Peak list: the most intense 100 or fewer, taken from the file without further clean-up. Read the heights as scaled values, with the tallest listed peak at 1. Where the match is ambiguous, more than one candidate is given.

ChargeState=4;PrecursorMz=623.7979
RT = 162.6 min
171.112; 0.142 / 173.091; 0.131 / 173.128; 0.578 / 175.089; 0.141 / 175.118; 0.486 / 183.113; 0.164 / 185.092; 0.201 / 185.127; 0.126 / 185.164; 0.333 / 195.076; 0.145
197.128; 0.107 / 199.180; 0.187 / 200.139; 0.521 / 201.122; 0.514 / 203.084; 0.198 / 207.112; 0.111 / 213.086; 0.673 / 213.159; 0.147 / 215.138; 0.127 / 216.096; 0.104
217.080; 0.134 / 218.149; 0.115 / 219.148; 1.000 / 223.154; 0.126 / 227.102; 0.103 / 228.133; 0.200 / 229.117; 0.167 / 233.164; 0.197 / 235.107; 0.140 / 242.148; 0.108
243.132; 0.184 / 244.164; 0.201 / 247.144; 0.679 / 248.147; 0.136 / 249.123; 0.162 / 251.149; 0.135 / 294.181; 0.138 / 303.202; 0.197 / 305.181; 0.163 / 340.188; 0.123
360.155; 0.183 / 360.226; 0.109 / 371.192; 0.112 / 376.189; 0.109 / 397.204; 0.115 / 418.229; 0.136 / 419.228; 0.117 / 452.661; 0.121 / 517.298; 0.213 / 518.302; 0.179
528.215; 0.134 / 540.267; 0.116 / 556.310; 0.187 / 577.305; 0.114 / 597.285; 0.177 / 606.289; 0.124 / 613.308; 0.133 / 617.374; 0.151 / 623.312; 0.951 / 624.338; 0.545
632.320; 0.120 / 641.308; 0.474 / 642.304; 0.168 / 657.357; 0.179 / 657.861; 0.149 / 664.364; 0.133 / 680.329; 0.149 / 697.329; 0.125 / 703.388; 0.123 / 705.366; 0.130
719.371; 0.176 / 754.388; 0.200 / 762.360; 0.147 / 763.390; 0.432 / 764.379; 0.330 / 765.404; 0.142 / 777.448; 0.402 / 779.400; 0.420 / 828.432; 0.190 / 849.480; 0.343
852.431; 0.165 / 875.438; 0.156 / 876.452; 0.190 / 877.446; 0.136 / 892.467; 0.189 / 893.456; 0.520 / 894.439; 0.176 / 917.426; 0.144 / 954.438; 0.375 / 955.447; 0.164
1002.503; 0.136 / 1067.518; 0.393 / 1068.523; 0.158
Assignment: FVIPDFM(+15.99)SFTSHIDELYESAK
Confidence: high, 90%
Lower-ranked matches: -
Mods: oxidation on M7
Molecular formula: C115H166N24O36S
Theoretical neutral mass: 2491.1617 Da
Explained intensity: 23%
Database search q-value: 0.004
Organism: Mus musculus
Neutral mass: 2491.162 Da
Residues whose order the peaks leave open: F1-V2, P4-F6, M7-H12, D14-L16, Y17-E18, A20-K21
Peak annotations: 200.14 y2-18, 201.12 y2-17, 218.15 y2, 219.15 a2, 247.14 b2, 248.15 b2+i, 305.18 y3, 360.16 internal-PDF, 360.23 b3, 597.29 y5, 719.37 b6, 954.44 y8, 955.45 y8+i, 1067.52 y9, 1068.52 y9+i

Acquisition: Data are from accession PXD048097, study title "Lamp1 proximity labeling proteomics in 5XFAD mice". The sample was sourced from Mus musculus. Sample conditions: treatment: proximity labeling with Lamp1 bait. Proteins were proteolysed with trypsin. The mass spectrometer used was Q Exactive, with HCD as the fragmentation method.